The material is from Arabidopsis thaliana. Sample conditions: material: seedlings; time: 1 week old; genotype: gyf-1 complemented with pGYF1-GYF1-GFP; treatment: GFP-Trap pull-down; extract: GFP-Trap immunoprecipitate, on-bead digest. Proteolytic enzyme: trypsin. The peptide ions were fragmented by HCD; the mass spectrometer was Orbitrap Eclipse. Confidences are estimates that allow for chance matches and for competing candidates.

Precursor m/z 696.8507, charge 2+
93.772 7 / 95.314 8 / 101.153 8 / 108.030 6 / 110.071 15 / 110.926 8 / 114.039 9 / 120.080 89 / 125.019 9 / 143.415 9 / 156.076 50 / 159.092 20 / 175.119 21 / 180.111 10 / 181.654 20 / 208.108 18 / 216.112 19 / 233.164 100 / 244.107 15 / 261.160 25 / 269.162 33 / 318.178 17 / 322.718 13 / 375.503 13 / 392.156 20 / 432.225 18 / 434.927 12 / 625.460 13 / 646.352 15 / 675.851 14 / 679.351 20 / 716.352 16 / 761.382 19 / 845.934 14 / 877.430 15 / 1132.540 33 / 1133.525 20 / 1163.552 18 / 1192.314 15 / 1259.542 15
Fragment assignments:
y(1) +H 156.076
y(2) +L 269.162
y(3) +Y 432.225
y(5) +TL 646.352
y(6) +D 761.382
y(9) +GWQ 1132.540
b(2) +FL 261.160
b(3) +G 318.178
a(2) 233.164
internal-GW-CO 216.112
internal-GW 244.107
immonium H 110.071
immonium F 120.080
immonium W 159.092
Peptide matches:
1. FLGWQDTLYLH | 99%
Mods: none; Formula: C68H93N15O17; Monoisotopic mass: 1391.6874 Da; Bond coverage: 7 of 10; Residues whose order the peaks leave open: F1-L2, W4-Q5, T7-L8